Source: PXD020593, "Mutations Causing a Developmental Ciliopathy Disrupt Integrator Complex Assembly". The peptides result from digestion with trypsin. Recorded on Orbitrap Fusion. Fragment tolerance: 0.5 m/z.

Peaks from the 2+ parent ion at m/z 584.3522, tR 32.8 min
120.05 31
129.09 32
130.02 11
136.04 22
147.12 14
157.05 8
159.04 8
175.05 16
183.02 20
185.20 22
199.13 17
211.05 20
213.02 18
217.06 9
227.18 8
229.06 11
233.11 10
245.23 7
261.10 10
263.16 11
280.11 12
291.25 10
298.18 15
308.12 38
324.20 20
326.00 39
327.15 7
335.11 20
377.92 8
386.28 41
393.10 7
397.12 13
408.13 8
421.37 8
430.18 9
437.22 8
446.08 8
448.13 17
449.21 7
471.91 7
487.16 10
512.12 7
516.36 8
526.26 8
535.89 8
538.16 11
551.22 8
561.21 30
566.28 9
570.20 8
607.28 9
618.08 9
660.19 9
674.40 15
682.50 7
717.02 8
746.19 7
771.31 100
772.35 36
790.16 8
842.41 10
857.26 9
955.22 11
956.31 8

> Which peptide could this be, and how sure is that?
#1 [-17.0265]-QTIAPILLTSK (0.99)

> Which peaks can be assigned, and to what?
129.09 y1-18, 147.12 y1, 185.20 a2, 213.02 b2, 217.06 y2-17, 298.18 a3, 308.12 b3-18, 326.00 b3, 335.11 y3, 386.28 y7^2, 397.12 b4, 430.18 y4-18, 448.13 y4, 561.21 y5, 607.28 b6, 674.40 y6, 771.31 y7, 772.35 y7 isotope, 842.41 y8

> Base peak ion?
The ion y7 accounts for m/z 771.31: the last 7 residues (PILLTSK), charge 1+.

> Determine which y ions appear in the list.
y1, y3, y4, y5, y6, y7 and y8.

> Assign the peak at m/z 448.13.
What appears at m/z 448.13 is y4, namely the last 4 residues (LTSK), charge 1+.

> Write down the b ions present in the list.
b2, b3, b4 and b6.